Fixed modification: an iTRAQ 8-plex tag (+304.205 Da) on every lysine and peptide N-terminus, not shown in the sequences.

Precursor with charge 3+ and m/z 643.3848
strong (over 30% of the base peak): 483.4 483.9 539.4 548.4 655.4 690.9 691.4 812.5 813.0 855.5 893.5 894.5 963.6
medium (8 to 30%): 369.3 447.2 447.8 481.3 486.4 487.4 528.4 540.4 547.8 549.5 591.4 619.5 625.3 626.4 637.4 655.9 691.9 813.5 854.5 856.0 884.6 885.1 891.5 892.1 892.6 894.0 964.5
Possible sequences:
1. KLN(deam)ESQAPK (confident)
PTMs: deamidation on N3
Theoretical neutral mass: 1927.1507 Da
Intensity explained: 38%
Cleavages seen: 6 of 8
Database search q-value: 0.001
Observed mass: 1927.133 Da
Ions assigned: 548.4 is y2; 619.5 is y3; 963.6 is y6; 369.3 is b1^2; 483.4 is b3^2; 547.8 is b4^2; 591.4 is b5^2; 655.4 is b6^2; 690.9 is b7^2; 549.5 is y2 13C; 964.5 is y6 13C

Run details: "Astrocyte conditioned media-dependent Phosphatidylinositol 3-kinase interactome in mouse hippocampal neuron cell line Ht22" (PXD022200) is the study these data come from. In terms of species, the sample is from Mus musculus. Sample details: strain: Ht22; material: cells; extract: PI3K p85 immunoprecipitate; mixed channels: astrocyte conditioned media x3, cell-free media x3, blocking-peptide negative control. The protease used was trypsin. The instrument was Orbitrap Fusion, and the fragmentation method was CID. The fragment scans are low resolution (about ±0.5 m/z).